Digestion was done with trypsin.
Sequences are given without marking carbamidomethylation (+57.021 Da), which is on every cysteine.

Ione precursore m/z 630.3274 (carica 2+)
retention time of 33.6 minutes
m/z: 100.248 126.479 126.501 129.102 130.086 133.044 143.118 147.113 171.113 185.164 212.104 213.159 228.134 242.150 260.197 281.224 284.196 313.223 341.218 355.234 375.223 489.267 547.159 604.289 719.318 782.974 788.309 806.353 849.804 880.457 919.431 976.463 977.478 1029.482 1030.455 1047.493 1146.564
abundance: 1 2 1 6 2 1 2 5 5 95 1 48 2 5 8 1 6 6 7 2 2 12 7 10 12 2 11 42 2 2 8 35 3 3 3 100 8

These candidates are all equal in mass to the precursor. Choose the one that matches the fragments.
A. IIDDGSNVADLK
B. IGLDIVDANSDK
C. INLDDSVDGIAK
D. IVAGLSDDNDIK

Answer: D
b and y ions that find a matching peak: 4 for A, 5 for B, 5 for C and 14 for D.

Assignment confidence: 0.99
Assigned peaks: y10 1047.493 | a2 185.164 | b2 213.159 | y7 806.353 | y9 976.463 | y6 719.318 | y4 489.267 | y5 604.289 | y8 919.431 | y11 1146.564 | y2 260.197 | b4 341.218 | y1-H2O 129.102 | a4 313.223 | b3 284.196 | y1 147.113 | int. AGL 242.150 | int. VA 171.113 | y10-H2O 1029.482 | int. VA-CO 143.118 | y3 375.223 | int. VAG 228.134 | y1-NH3 130.086